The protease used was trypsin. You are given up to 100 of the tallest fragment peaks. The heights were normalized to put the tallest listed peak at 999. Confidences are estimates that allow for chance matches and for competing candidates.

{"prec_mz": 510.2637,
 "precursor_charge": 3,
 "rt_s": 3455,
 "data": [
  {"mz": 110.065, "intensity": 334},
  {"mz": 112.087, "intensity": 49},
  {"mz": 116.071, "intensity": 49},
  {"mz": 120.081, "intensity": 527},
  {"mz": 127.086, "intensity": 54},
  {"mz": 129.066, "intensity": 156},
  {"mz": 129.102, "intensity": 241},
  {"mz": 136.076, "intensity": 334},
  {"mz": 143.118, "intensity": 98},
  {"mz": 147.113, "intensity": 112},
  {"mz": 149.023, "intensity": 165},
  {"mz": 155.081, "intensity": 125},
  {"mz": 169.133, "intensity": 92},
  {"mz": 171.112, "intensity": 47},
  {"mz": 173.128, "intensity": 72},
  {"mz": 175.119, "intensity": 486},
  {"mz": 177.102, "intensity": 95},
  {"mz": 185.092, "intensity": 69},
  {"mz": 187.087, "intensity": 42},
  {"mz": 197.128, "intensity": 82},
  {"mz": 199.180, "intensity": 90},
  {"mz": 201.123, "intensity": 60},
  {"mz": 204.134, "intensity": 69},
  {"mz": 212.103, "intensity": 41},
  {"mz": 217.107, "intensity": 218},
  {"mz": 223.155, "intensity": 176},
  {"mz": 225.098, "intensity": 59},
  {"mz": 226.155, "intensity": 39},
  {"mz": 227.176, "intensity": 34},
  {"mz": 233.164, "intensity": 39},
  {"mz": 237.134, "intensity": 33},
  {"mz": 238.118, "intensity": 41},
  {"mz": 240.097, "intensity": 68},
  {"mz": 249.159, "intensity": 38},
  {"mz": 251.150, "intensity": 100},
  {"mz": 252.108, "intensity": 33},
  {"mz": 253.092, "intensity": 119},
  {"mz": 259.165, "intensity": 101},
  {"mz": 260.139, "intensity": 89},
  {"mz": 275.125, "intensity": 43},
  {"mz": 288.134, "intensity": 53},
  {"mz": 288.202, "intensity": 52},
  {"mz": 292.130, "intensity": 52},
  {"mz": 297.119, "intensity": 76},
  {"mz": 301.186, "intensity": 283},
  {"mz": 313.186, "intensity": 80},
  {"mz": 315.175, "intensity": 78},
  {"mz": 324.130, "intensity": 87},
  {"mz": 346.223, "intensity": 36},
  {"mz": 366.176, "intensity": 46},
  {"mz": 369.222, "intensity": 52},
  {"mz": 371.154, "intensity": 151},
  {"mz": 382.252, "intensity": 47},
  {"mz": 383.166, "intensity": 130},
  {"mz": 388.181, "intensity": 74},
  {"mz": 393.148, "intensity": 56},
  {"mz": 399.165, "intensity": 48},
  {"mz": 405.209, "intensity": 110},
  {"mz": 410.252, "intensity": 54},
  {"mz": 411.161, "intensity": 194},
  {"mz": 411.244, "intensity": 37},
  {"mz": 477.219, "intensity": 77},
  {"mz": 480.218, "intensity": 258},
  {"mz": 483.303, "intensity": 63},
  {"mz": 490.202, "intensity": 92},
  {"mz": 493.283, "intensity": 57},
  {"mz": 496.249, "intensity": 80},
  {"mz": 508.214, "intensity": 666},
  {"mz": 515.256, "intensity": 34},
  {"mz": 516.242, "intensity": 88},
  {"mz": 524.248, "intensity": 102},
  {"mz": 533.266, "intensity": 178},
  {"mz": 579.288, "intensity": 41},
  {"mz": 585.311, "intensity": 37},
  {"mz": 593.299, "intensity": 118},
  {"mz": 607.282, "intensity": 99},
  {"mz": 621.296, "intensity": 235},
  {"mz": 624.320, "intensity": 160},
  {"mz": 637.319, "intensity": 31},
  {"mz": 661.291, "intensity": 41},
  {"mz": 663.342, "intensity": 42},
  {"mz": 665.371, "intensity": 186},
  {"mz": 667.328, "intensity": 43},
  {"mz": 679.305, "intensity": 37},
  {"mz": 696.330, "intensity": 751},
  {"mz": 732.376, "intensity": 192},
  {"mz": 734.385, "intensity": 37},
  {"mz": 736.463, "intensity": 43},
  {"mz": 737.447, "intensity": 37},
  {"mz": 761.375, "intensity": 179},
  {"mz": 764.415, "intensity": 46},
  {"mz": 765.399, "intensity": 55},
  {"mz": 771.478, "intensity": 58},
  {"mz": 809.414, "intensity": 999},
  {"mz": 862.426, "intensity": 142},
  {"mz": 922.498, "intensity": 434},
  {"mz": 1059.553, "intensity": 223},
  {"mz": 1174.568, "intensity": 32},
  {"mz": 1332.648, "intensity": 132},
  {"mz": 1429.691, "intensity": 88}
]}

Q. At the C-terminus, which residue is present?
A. Arginine, R.

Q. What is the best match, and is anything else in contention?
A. VPSADHIIYQTER
Estimated probability: 0.99

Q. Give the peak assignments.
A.
imm. R-NH3	112.087
imm. Y	136.076
a2	169.133
y1	175.119
b2	197.128
internal ADH	324.130
internal DHI	366.176
internal PSAD	371.154
y3-NH3	388.181
y3	405.209
internal SADH	411.161
internal PSADH	508.214
y4-H2O	515.256
y4-NH3	516.242
y4	533.266
y9-NH3(2+)	579.288
b6	607.282
internal PSADHI	621.296
y5-NH3	679.305
y5	696.330
y6	809.414
y7	922.498
y8	1059.553
y11	1332.648
Probable co-eluting peptide: RGPVTPGVTGFGTPGK, charge 3, m/z 509.95; its peaks: y1 147.113, y2 204.134, y3 301.186, b4 410.252, y7 663.342, b7 665.371